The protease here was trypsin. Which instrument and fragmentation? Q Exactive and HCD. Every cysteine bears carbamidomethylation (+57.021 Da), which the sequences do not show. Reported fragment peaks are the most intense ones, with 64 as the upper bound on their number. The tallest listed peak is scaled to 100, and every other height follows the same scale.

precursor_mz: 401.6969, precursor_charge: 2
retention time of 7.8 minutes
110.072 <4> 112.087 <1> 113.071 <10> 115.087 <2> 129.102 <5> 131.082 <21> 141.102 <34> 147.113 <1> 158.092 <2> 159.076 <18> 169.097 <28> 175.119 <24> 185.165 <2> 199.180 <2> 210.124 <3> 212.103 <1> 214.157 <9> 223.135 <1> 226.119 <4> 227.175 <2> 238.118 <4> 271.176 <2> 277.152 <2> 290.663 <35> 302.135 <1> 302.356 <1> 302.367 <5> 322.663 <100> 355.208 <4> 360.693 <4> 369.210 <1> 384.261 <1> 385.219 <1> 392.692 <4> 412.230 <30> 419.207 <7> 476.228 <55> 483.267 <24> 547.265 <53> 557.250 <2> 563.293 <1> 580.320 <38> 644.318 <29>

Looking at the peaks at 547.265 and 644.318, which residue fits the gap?
The interval measures 97.053 and matches proline (P), residue mass 97.053.

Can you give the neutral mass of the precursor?
M = (m/z − 1.00728) × 2 = 801.379 Da.

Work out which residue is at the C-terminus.
R = arginine.

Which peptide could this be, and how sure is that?
GTPAGPM[+15.9949]R
Posterior probability: 99%

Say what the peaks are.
{"y6²⁺": 322.66, "y4": 476.23, "y5": 547.27, "y6-CH4SO": 580.32, "y6-CH4SO²⁺": 290.66, "PA-CO internal": 141.10, "y4-CH4SO": 412.23, "y6": 644.32, "PA internal": 169.10, "y5-CH4SO": 483.27, "y1": 175.12, "a2": 131.08, "b2": 159.08, "y3": 419.21, "b3-H2O": 238.12, "parent-H2O²⁺": 392.69, "y3-CH4SO": 355.21, "PAG internal": 226.12, "y1-NH3": 158.09, "immonium R-NH3": 112.09}

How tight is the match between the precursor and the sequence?
Calc. m/z 401.6974, error -1.3 ppm.

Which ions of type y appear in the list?
y1, y3, y4, y5 and y6.

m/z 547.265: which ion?
The signal at m/z 547.265 corresponds to y5, namely the last 5 residues (AGPMR), charge 1+.

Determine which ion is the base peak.
At m/z 322.663: y6²⁺, corresponding to the last 6 residues (PAGPMR), charge 2+.